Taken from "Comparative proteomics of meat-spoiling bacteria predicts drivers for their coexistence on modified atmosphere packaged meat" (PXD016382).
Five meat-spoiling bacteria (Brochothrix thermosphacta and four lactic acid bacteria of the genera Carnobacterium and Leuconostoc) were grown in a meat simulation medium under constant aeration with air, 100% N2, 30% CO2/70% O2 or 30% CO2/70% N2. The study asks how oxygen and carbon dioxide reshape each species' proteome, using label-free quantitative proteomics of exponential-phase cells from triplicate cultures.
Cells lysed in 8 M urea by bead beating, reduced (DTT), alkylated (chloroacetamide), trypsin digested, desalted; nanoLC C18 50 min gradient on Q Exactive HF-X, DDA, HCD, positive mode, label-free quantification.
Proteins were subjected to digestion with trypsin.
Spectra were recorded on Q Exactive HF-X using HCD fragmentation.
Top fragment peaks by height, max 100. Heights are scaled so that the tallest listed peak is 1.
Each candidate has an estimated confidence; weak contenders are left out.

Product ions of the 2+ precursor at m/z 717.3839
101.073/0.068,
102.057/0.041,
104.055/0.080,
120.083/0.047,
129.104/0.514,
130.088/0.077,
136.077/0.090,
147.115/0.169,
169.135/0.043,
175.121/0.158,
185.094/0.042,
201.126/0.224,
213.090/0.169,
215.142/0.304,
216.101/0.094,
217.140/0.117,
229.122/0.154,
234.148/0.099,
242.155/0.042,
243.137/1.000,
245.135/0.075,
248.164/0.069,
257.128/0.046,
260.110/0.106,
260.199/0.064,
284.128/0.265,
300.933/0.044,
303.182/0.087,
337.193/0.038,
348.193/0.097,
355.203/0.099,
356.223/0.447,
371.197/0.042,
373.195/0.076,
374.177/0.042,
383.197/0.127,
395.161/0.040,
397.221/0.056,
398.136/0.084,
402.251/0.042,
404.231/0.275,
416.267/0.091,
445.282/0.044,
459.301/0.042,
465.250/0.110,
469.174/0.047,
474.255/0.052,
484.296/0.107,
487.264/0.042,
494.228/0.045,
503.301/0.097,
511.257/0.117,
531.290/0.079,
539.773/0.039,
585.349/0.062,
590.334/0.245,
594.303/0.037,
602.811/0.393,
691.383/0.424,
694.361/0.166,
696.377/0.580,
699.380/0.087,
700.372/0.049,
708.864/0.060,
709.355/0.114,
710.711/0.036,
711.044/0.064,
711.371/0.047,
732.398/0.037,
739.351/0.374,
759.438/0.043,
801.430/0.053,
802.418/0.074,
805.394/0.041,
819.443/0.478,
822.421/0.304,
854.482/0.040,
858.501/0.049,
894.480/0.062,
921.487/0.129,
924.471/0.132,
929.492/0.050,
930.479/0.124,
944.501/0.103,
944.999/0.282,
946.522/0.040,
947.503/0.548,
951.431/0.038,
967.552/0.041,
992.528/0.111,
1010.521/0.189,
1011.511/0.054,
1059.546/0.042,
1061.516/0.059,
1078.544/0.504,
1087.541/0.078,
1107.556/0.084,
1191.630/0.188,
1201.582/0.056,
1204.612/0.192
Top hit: LEIMQQTSVTQR (prob. 0.99)
Mods: none; Molecular formula: C59H104N18O21S; Explained intensity: 46%; Cleavages seen: 10 of 11; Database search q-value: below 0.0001; Source protein: Glyoxalase/bleomycin resistance/extradiol dioxygenase family protein (CKN69_04960, A0A2R8A3W9); Protein's organism: Carnobacterium divergens; Observed mass: 1432.753 Da
Explained peaks: 101.07 = imm Q; 102.06 = imm E; 104.06 = imm M; 175.12 = y1; 201.13 = int VT; 215.14 = a2; 217.14 = int IM-CO; 243.14 = b2; 245.14 = int IM; 257.13 = int QQ; 260.11 = int MQ; 303.18 = y2; 337.19 = y6-H2O^2; 356.22 = b3; 373.20 = int IMQ; 374.18 = int EIM; 404.23 = y3; 465.25 = y8-H2O^2; 474.26 = y8^2; 487.26 = b4; 503.30 = y4; 539.77 = y9^2; 590.33 = y5; 691.38 = y6; 708.86 = precursor-NH3^2; 801.43 = y7-H2O; 802.42 = y7-NH3; 819.44 = y7; 929.49 = y8-H2O; 930.48 = y8-NH3; 947.50 = y8; 1061.52 = y9-NH3; 1078.54 = y9; 1191.63 = y10
Probably mixed in: RDVLPDPMYNSK [z=2] - 147.12 = y1; 234.15 = y2; 348.19 = y3; 484.30 = b4; 511.26 = y4; 696.38 = b6; 739.35 = y6; 924.47 = b8; 951.43 = y8; 1087.54 = b9; 1201.58 = b10